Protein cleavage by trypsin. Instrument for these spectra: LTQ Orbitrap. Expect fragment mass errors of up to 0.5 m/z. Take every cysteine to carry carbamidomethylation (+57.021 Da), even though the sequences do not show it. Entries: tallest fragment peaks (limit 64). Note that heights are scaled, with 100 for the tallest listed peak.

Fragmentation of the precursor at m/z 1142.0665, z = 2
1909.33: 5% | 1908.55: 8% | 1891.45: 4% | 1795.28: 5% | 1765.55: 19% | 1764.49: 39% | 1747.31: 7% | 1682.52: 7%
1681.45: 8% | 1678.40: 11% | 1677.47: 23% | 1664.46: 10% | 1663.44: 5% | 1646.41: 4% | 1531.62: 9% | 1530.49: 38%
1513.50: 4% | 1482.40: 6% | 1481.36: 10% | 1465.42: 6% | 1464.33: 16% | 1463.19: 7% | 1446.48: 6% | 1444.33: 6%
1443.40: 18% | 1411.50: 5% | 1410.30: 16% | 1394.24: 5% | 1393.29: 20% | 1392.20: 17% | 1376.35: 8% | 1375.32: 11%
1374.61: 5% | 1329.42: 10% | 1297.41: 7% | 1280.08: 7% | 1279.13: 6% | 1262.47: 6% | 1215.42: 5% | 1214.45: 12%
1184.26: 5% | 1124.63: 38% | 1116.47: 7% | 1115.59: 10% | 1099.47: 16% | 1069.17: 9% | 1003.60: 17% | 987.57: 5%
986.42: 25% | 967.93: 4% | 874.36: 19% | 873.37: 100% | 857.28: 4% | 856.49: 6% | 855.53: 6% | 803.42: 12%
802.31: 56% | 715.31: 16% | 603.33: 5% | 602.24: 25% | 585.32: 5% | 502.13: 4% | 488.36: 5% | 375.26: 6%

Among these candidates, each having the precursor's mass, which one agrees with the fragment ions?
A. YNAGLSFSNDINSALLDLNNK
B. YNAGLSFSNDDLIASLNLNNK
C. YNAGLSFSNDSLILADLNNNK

Candidate B: YNAGLSFSNDDLIASLNLNNK.

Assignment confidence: confident
Explained peaks:
* 873.37 = y8
* 802.31 = y7
* 1764.49 = y16
* 1530.49 = y14
* 986.42 = y9
* 602.24 = y5
* 1677.47 = y15
* 1393.29 = b13-NH3
* 1765.55 = y16 isotope
* 874.36 = y8 isotope
* 1443.40 = y13
* 1003.60 = y19 2+
* 715.31 = y6
* 1410.30 = b13
* 1099.47 = y10
* 1464.33 = b14-NH3
* 803.42 = y7 isotope
* 1214.45 = y11
* 1678.40 = y15 isotope
* 1481.36 = b14
* 1664.46 = b16-NH3
* 1329.42 = y12
* 1531.62 = y14 isotope
* 1069.17 = b10
* 1908.55 = b18
* 1681.45 = b16
* 1682.52 = b16 isotope
* 1297.41 = b12
* 1279.13 = b12-H2O
* 1465.42 = b14-NH3 isotope
* 1444.33 = y13 isotope
* 1482.40 = b14 isotope
* 1215.42 = y11 isotope
* 1663.44 = b16-H2O
* 1394.24 = b13-NH3 isotope
* 603.33 = y5 isotope
* 987.57 = y9 isotope
* 1184.26 = b11
* 502.13 = b5-NH3
* 1513.50 = y14-NH3
* 967.93 = y18 2+